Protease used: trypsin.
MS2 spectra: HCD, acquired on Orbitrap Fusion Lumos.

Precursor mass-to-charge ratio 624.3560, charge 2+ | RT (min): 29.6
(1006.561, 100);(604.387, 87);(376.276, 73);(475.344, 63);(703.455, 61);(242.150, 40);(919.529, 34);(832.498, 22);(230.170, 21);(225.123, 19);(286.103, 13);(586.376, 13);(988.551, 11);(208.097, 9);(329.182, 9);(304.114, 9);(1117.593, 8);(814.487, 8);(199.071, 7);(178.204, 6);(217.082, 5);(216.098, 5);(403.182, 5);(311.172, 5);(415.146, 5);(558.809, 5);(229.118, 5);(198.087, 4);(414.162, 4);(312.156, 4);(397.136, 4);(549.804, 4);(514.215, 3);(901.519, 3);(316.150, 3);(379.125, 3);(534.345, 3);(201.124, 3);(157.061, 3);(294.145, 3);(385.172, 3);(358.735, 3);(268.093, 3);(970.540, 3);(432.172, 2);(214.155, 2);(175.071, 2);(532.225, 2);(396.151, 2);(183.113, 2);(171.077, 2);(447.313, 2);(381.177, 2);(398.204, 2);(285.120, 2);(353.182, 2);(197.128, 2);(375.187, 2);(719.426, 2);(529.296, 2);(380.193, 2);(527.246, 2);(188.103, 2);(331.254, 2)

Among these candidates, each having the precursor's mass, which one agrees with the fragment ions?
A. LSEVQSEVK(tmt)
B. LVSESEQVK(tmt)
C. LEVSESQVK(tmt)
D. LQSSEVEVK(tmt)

Candidate D. Matched b and y ions by option: 4 for A, 2 for B, 2 for C and 9 for D.

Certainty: very high
Interpreted peaks:
- internal SS-H2O, 157.06
- internal SS, 175.07
- internal QS-CO, 188.10
- internal QS-H2O, 198.09
- internal SE-H2O, 199.07
- internal EV-CO, 201.12
- a2, 214.16
- internal QS, 216.10
- internal SE, 217.08
- b2-NH3, 225.12
- internal EV, 229.12
- whole tag, 230.17
- b2, 242.15
- internal SSE-H2O, 286.10
- internal SSE, 304.11
- b3-H2O, 311.17
- b3-NH3, 312.16
- internal SEV, 316.15
- b3, 329.18
- y1, 376.28
- b4-H2O, 398.20
- internal SSEV, 403.18
- internal QSSE, 432.17
- y2, 475.34
- b5-H2O, 527.25
- y8-H2O++, 558.81
- y3-H2O, 586.38
- y3, 604.39
- y4, 703.46
- y5-H2O, 814.49
- y5, 832.50
- y6-H2O, 901.52
- y6, 919.53
- y7-H2O, 988.55
- y7, 1006.56
- y8-NH3, 1117.59